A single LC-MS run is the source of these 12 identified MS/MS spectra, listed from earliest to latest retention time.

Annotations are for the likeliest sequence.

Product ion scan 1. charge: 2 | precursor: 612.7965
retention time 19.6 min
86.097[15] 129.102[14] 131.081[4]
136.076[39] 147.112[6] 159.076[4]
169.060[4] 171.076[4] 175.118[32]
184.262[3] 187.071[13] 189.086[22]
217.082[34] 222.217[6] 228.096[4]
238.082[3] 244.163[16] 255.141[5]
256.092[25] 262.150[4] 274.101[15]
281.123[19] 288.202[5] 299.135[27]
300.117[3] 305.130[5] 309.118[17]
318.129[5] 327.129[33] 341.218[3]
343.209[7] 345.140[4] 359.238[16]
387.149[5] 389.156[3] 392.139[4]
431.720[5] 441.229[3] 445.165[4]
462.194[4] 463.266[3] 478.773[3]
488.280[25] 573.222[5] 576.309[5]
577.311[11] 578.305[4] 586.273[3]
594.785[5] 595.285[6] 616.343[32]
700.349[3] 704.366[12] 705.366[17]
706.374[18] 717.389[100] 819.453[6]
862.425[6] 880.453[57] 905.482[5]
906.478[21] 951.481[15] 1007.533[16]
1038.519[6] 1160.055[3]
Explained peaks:
175.118 y1
288.202 y2
359.238 y3
488.280 y4
616.343 y5
717.389 y6
880.453 y7
951.481 y8
1038.519 y9
187.071 b2
274.101 b3
345.140 b4
700.349 y6-17
862.425 y7-18
431.720 y7-18^2
169.060 b2-18
256.092 b3-18
327.129 b4-18
159.076 a2
86.097 immonium L/I
136.076 immonium Y
Leading candidate: EGSAYTQEAIR (very high)
Formula: C51H81N15O20
Calculated monoisotopic mass: 1223.5782 Da
Mass error: +0.2 ppm

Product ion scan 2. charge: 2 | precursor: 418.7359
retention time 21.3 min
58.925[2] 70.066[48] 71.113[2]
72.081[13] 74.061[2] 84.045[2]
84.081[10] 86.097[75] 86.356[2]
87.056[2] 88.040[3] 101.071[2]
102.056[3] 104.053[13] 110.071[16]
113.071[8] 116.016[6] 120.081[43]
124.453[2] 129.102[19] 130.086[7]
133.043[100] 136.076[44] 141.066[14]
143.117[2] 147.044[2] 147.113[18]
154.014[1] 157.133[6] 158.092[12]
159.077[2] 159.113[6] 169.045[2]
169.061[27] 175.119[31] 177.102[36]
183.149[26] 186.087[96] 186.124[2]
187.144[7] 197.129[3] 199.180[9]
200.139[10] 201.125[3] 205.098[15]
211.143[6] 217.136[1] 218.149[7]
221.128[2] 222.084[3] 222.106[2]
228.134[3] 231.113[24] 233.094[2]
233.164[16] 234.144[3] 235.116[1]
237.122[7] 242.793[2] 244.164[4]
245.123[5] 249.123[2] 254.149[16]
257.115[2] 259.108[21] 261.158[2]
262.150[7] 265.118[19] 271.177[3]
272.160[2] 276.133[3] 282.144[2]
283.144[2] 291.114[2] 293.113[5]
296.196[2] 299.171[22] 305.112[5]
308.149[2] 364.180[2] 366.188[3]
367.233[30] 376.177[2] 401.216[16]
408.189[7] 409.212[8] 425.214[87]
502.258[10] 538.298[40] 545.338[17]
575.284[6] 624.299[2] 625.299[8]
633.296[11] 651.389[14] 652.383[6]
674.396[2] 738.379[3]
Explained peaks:
175.119 y1
262.150 y2
425.214 y3
538.298 y4
186.087 b2
299.171 b3
245.123 y2-17
408.189 y3-17
169.061 b2-17
282.144 b3-17
158.092 a2
271.177 a3
86.097 immonium L/I
87.056 immonium N
136.076 immonium Y
Leading candidate: ANLIYSR (very high)
Formula: C37H61N11O11
Calculated monoisotopic mass: 835.4552 Da
Mass error: +2.4 ppm

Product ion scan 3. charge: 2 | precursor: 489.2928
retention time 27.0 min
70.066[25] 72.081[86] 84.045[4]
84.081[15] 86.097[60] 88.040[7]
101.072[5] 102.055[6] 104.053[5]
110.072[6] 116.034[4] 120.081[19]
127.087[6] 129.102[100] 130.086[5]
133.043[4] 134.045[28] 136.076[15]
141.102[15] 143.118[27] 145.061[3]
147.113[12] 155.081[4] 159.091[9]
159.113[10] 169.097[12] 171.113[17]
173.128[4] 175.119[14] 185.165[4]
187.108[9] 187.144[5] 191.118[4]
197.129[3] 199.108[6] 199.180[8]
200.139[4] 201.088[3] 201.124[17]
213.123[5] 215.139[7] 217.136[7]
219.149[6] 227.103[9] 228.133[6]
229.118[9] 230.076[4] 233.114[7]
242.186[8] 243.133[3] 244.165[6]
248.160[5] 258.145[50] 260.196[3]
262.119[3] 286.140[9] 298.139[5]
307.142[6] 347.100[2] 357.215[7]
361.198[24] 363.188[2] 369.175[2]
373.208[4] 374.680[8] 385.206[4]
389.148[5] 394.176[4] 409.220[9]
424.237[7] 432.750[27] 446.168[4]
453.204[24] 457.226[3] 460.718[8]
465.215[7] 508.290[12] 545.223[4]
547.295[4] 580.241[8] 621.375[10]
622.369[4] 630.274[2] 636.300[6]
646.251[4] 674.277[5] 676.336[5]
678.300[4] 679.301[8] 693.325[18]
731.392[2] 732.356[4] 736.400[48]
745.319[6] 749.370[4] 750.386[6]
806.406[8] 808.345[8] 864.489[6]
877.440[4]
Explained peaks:
175.119 y1
409.220 y3
508.290 y4
621.375 y5
736.400 y6
864.489 y7
432.750 y7^2
242.186 b2
357.215 b3
424.237 y7-17^2
72.081 immonium V
84.081 immonium K-17
86.097 immonium L/I
88.040 immonium D
120.081 immonium F
Leading candidate: IKDLVSFR (very high)
Formula: C45H76N12O12
Calculated monoisotopic mass: 976.5706 Da
Mass error: +0.5 ppm

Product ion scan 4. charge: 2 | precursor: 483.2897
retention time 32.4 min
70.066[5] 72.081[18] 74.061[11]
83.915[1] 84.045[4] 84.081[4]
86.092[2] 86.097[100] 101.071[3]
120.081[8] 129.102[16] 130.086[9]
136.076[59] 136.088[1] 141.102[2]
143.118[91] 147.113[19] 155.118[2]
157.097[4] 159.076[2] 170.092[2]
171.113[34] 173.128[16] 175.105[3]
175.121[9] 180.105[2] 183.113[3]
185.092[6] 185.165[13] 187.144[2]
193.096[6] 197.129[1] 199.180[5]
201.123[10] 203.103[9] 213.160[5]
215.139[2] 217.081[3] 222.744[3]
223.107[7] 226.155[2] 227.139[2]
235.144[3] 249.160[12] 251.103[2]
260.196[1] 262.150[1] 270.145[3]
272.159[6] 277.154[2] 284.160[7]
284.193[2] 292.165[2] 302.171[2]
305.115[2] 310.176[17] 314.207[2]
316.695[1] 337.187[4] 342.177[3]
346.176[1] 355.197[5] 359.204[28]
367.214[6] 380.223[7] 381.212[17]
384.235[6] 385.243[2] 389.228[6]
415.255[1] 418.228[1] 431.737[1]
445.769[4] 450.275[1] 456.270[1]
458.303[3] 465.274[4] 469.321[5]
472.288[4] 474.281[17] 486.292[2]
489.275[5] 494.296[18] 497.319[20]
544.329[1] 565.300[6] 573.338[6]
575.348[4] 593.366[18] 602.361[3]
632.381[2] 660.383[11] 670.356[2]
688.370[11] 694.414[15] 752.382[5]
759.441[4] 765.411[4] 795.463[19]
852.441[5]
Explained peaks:
147.113 y1
310.176 y2
381.212 y3
494.296 y4
593.366 y5
694.414 y6
795.463 y7
171.113 b2
272.159 b3
129.102 y1-18
130.086 y1-17
292.165 y2-18
389.228 y7-18^2
445.769 y8-18^2
355.197 b4-18
143.118 a2
474.281 prec-18^2
173.128 TV-28 internal
183.113 TV-18 internal
185.092 TT-18 internal
185.165 VI-28 internal
187.144 LT-28 internal
197.129 LT-18 internal
201.123 TV internal
203.103 TT internal
213.160 VI internal
215.139 LT internal
284.160 TTV-18 internal
302.171 TTV internal
314.207 TVI internal
385.243 TVIA internal
415.255 LTTV internal
72.081 immonium V
74.061 immonium T
84.081 immonium K-17
86.097 immonium L/I
136.076 immonium Y
Leading candidate: GLTTVIAYK (high)
Formula: C45H76N10O13
Calculated monoisotopic mass: 964.5593 Da
Mass error: +5.7 ppm
Further peaks fit a co-eluting peptide: RVQLYVDTLPSR (3+, m/z 482.94): y2 262.150, y3 359.204, b3 384.235, y4 472.288, b4 497.319, y5 573.338, b5 660.383

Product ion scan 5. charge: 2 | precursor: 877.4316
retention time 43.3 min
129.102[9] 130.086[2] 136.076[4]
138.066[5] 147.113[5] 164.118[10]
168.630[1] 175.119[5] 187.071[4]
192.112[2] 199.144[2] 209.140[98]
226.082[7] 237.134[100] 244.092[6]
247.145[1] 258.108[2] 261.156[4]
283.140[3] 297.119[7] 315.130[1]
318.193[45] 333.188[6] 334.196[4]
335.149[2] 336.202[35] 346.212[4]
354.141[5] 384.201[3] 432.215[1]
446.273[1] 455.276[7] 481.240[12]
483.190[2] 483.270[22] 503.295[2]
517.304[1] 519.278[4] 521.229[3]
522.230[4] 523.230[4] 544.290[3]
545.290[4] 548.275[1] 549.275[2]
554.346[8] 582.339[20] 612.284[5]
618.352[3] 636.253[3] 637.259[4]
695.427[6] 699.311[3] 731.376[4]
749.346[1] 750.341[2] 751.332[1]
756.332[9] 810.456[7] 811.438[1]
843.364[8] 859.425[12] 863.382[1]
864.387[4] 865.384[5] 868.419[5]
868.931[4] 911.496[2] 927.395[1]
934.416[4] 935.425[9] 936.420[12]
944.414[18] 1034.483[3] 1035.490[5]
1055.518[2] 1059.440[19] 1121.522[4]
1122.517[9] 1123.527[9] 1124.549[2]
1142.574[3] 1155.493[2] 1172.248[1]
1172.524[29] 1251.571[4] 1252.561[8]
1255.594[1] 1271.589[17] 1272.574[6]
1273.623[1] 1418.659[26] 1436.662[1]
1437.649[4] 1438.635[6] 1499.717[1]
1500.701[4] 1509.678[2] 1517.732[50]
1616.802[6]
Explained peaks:
147.113 y1
261.156 y2
481.240 y4
612.284 y5
699.311 y6
756.332 y7
843.364 y8
944.414 y9
1059.440 y10
1172.524 y11
1271.589 y12
1418.659 y13
1517.732 y14
1616.802 y15
237.134 b2
336.202 b3
483.270 b4
582.339 b5
695.427 b6
810.456 b7
911.496 b8
1142.574 b11
1273.623 b12
129.102 y1-18
130.086 y1-17
927.395 y9-17
1155.493 y11-17
1499.717 y14-18
1500.701 y14-17
318.193 b3-18
519.278 b10-18^2
209.140 a2
455.276 a4
554.346 a5
868.419 prec-18^2
199.144 VV internal
247.145 VF internal
346.212 VVF internal
136.076 immonium Y
Leading candidate: HVVFVLDTSGSMYGNK (very high)
Formula: C78H120N20O24S
Calculated monoisotopic mass: 1752.8505 Da
Mass error: -1.1 ppm

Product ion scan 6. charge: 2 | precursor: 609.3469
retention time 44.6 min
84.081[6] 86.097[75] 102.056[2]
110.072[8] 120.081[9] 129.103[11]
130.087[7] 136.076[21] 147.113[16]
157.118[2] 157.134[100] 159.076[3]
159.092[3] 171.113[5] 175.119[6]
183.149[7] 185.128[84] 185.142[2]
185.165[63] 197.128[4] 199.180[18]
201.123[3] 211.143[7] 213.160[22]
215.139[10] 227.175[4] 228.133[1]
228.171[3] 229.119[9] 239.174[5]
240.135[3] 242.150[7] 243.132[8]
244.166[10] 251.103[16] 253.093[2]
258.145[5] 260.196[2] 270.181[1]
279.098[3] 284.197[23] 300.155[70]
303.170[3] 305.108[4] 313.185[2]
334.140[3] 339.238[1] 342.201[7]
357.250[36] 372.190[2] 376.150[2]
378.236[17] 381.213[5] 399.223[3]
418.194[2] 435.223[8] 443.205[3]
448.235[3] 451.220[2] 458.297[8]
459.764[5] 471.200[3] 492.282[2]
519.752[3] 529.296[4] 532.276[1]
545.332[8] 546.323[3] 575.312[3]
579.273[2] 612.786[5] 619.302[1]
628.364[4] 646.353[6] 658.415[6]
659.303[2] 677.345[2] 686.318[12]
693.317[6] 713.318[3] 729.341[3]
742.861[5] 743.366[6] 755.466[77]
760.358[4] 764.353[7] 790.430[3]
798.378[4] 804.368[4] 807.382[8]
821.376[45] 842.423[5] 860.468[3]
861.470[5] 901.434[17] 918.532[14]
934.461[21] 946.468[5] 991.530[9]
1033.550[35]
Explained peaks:
147.113 y1
260.196 y2
357.250 y3
458.297 y4
545.332 y5
658.415 y6
755.466 y7
378.236 y7^2
918.532 y8
459.764 y8^2
1033.550 y9
185.128 b2
300.155 b3
129.103 y1-18
130.087 y1-17
339.238 y3-18
157.134 a2
183.149 PL-28 internal
201.123 LS internal
211.143 PL internal
229.119 LD internal
251.103 DY-28 internal
279.098 DY internal
376.150 DYP internal
399.223 PLST internal
84.081 immonium K-17
86.097 immonium L/I
136.076 immonium Y
Leading candidate: ALDYPLSTPIK (high)
Formula: C57H92N12O17
Calculated monoisotopic mass: 1216.6703 Da
Mass error: +7.3 ppm
Further peaks fit a co-eluting peptide: AIVIGANMC(cam)LR (2+, m/z 609.33): y1 175.119, b3 284.197, y3 448.235, y4 579.273, y5 693.317, y6 764.353, y7 821.376, y8 934.461

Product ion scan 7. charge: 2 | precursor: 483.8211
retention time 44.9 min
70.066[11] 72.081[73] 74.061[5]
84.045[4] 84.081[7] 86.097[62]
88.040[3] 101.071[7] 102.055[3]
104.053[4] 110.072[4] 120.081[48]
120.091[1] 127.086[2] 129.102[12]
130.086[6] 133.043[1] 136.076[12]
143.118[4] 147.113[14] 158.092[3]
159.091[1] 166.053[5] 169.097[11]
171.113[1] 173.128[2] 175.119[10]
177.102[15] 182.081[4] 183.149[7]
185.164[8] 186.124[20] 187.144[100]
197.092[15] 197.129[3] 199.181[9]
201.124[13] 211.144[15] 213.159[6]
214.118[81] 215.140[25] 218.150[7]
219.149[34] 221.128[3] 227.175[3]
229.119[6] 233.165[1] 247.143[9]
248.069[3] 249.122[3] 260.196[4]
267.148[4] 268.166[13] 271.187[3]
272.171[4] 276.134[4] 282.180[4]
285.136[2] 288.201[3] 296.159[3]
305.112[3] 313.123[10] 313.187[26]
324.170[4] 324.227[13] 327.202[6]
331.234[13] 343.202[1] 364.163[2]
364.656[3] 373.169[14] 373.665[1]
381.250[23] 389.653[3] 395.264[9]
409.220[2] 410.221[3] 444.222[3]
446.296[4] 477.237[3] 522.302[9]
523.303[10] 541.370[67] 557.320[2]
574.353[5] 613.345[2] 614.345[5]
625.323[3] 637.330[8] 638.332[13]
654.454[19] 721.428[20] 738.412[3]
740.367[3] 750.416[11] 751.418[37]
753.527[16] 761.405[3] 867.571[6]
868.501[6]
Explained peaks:
147.113 y1
218.150 y2
331.234 y3
541.370 y5
271.187 y5^2
654.454 y6
753.527 y7
867.571 y8
214.118 b2
313.187 b3
129.102 y1-18
130.086 y1-17
201.124 y2-17
197.092 b2-17
296.159 b3-17
186.124 a2
324.227 IPI internal
327.202 NVI internal
395.264 PIIA internal
70.066 immonium P
72.081 immonium V
84.081 immonium K-17
86.097 immonium L/I
Leading candidate: VNVIPIIAK (very high)
Formula: C46H83N11O11
Calculated monoisotopic mass: 965.6274 Da
Mass error: +0.3 ppm
Further peaks fit a co-eluting peptide: TILDLYAR (2+, m/z 482.78): y1 175.119, b2 215.140, y3 409.220, y4 522.302, y5 637.330, y6 750.416

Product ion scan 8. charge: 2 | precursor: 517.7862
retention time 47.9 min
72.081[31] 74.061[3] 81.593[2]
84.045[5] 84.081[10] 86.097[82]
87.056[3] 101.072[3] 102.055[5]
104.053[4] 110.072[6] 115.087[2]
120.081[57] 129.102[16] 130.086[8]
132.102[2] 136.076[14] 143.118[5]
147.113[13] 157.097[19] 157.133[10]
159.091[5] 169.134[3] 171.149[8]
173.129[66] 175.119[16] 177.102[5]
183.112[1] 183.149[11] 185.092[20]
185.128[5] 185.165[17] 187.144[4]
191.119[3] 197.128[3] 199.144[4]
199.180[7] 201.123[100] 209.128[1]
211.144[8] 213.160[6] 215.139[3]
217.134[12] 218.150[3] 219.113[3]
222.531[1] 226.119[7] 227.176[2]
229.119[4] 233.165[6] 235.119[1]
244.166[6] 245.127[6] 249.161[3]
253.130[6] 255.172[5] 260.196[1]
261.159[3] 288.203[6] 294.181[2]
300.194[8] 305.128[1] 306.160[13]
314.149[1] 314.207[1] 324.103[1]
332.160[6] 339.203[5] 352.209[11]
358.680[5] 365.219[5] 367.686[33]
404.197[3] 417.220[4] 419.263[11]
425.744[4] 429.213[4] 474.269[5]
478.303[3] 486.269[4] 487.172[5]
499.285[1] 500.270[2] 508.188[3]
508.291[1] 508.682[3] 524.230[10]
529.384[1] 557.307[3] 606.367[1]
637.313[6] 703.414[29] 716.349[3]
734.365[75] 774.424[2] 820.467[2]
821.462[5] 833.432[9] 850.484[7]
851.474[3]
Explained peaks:
147.113 y1
218.150 y2
365.219 y3
478.303 y4
606.367 y5
703.414 y6
352.209 y6^2
850.484 y7
425.744 y7^2
474.269 y8^2
185.092 b2
332.160 b3
429.213 b4
129.102 y1-18
130.086 y1-17
201.123 y2-17
314.149 b3-18
157.097 a2
339.203 PQI internal
486.269 FPQI internal
557.307 PQIFA internal
84.045 immonium Q-17
84.081 immonium K-17
86.097 immonium L/I
101.072 immonium Q
120.081 immonium F
Leading candidate: SPFPQIFAK (very high)
Formula: C51H75N11O12
Calculated monoisotopic mass: 1033.5597 Da
Mass error: -1.8 ppm

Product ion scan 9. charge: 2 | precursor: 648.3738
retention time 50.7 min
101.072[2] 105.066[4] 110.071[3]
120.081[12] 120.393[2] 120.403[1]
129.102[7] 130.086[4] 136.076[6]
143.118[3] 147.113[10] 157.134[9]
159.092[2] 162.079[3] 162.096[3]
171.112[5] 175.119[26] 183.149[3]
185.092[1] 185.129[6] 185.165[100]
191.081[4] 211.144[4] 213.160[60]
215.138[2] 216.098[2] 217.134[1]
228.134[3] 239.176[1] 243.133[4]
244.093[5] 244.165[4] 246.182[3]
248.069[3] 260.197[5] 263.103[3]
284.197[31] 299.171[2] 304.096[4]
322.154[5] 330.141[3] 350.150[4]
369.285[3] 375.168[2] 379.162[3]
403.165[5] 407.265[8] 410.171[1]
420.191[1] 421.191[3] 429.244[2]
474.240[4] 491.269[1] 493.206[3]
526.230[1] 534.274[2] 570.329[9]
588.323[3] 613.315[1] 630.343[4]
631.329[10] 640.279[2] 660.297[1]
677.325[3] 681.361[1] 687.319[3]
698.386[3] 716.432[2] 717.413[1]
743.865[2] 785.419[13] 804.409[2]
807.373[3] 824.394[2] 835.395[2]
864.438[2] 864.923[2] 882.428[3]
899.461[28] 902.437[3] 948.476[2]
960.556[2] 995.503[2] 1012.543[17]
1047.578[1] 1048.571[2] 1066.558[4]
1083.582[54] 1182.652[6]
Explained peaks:
147.113 y1
260.197 y2
407.265 y3
570.329 y4
698.386 y5
785.419 y6
899.461 y7
1012.543 y8
1083.582 y9
1182.652 y10
213.160 b2
284.197 b3
129.102 y1-18
130.086 y1-17
681.361 y5-17
882.428 y7-17
1066.558 y9-17
185.165 a2
143.118 VA-28 internal
157.134 AL-28 internal
171.112 VA internal
185.129 AL internal
216.098 SQ internal
228.134 LN internal
299.171 ALN internal
330.141 NSQ internal
379.162 SQY internal
493.206 NSQY internal
526.230 SQYF internal
101.072 immonium Q
120.081 immonium F
136.076 immonium Y
Leading candidate: IVALNSQYFLK (very high)
Formula: C62H98N14O16
Calculated monoisotopic mass: 1294.7285 Da
Mass error: +3.5 ppm

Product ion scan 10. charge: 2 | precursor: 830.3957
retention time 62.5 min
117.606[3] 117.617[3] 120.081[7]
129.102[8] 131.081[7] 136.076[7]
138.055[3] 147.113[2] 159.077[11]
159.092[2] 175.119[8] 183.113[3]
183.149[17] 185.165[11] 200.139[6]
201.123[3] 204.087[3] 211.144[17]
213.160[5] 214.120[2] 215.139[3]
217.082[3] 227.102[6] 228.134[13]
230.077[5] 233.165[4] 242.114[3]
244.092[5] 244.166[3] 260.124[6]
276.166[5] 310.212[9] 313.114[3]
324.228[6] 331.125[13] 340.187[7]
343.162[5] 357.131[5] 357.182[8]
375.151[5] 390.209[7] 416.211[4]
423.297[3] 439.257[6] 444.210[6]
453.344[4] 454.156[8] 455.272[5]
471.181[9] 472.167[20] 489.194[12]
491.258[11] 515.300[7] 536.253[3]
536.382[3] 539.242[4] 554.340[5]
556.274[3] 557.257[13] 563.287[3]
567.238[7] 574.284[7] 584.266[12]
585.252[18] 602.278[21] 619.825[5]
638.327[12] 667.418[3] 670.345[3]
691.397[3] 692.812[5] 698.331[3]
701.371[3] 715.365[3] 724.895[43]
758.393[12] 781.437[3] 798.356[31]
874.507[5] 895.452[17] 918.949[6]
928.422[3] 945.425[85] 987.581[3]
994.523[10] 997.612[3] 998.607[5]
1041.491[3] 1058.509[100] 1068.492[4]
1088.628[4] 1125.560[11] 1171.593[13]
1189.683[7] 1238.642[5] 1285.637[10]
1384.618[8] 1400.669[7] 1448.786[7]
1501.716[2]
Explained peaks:
175.119 y1
276.166 y2
390.209 y3
491.258 y4
638.327 y5
798.356 y6
945.425 y7
1058.509 y8
1171.593 y9
1285.637 y10
1400.669 y11
1501.716 y12
159.077 b2
260.124 b3
375.151 b4
489.194 b5
602.278 b6
715.365 b7
1384.618 b12
1041.491 y8-17
242.114 b3-18
471.181 b5-18
472.167 b5-17
584.266 b6-18
585.252 b6-17
698.331 b7-17
131.081 a2
574.284 a6
200.139 NI-28 internal
217.082 TD internal
228.134 NI internal
230.077 DN internal
313.114 TDN-18 internal
331.125 TDN internal
343.162 DNI internal
444.210 TDNI internal
120.081 immonium F
Leading candidate: SATDNIIFC(cam)FTNTR (very high)
Formula: C71H110N20O24S
Calculated monoisotopic mass: 1658.7723 Da
Mass error: +2.8 ppm
Further peaks fit a co-eluting peptide: VLPLLMVHGWPGSVR (2+, m/z 830.97): b2 213.160, b3 310.212, b4 423.297, b5 536.382, b6 667.418, y6 701.371, y7 758.393, y8 895.452, y9 994.523, y10 1125.560, y11 1238.642, y13 1448.786

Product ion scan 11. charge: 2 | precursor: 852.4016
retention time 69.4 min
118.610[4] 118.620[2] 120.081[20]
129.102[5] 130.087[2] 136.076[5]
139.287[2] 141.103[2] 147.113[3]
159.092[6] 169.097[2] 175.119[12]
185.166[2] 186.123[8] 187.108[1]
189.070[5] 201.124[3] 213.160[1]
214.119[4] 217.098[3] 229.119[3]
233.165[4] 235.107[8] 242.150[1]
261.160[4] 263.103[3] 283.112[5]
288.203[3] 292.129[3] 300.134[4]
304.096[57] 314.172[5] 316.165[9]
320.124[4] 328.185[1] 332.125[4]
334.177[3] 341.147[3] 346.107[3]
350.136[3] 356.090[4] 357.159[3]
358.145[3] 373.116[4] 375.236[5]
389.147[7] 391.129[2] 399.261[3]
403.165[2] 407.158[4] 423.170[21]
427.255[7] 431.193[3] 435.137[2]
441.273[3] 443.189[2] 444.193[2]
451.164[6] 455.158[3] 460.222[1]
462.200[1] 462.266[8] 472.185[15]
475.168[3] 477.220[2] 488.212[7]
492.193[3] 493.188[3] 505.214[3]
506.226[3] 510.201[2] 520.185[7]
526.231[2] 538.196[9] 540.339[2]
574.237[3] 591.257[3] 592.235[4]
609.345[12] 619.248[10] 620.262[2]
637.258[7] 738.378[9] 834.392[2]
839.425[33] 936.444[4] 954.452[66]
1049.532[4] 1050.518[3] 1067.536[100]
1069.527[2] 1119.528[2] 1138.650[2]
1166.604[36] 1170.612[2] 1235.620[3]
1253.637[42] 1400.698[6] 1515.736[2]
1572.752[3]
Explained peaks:
175.119 y1
288.203 y2
375.236 y3
462.266 y4
738.378 y6
839.425 y7
954.452 y8
1067.536 y9
1166.604 y10
1253.637 y11
1400.698 y12
1515.736 y13
1572.752 y14
189.070 b2
304.096 b3
451.164 b4
538.196 b5
936.444 y8-18
1049.532 y9-18
1050.518 y9-17
1235.620 y11-18
520.185 b5-18
423.170 a4
510.201 a5
169.097 SV-18 internal
185.166 VI-28 internal
187.108 SV internal
201.124 SI internal
213.160 VI internal
217.098 FS-18 internal
229.119 ID internal
235.107 FS internal
263.103 DF internal
316.165 FSV-18 internal
320.124 GDF internal
328.185 VID internal
332.125 DFS-18 internal
334.177 FSV internal
350.136 DFS internal
407.158 GDFS internal
120.081 immonium F
Leading candidate: MGDFSVIDTEFSSIR (very high)
Formula: C74H114N18O26S
Calculated monoisotopic mass: 1702.7872 Da
Mass error: +0.8 ppm

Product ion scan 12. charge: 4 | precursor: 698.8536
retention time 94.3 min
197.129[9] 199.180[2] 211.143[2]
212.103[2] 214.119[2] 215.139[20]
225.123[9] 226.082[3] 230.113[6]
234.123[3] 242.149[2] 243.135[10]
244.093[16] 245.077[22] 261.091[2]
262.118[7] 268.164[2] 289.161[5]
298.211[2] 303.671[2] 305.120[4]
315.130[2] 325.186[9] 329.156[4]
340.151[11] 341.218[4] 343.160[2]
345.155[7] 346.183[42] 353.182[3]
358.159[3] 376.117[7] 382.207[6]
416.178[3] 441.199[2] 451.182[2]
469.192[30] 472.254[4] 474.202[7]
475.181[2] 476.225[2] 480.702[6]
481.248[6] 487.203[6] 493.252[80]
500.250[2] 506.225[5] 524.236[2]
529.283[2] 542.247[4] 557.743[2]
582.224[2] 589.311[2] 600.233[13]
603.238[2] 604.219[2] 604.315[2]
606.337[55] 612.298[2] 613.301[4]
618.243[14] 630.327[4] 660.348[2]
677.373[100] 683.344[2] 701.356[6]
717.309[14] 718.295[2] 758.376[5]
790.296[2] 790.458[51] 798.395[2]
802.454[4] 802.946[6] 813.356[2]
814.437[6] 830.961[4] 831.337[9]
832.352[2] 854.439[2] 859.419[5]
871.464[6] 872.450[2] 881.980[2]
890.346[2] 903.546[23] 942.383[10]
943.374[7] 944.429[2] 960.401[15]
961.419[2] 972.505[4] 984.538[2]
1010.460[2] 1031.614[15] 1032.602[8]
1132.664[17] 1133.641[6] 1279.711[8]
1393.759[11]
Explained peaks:
289.161 y2
346.183 y3
493.252 y4
606.337 y5
303.671 y5^2
677.373 y6
790.458 y7
903.546 y8
1031.614 y9
1132.664 y10
1279.711 y11
1393.759 y12
802.454 y14^2
830.961 y15^2
243.135 b2
358.159 b3
487.203 b4
618.243 b5
717.309 b6
960.401 b8
329.156 y3-17
476.225 y4-17
589.311 y5-17
660.348 y6-17
972.505 y18-18^2
225.123 b2-18
340.151 b3-18
469.192 b4-18
600.233 b5-18
813.356 b7-18
942.383 b8-18
943.374 b8-17
215.139 a2
211.143 PI internal
212.103 TQ-18 internal
214.119 VN internal
226.082 NE-18 internal
230.113 TQ internal
234.123 NF-28 internal
242.149 QL internal
244.093 NE internal
245.077 DE internal
261.091 EM internal
262.118 NF internal
268.164 GPI internal
298.211 LLA internal
315.130 NEA internal
325.186 PIN internal
343.160 VNE internal
376.117 DEM internal
382.207 GPIN internal
416.178 NEAT internal
472.254 PINF internal
474.202 EMVN internal
Leading candidate: ELDEMVNEATGPINFTQLLALFGNR (very high)
Formula: C123H194N32O40S
Calculated monoisotopic mass: 2791.3851 Da
Mass error: +0.1 ppm

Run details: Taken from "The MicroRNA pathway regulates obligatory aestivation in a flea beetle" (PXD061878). The origin of the sample is Psylliodes chrysocephalus. Sample details: material: whole body, adult females (pool of 4). enzyme=trypsin. Instrument used: Q Exactive. Fragmentation used: HCD.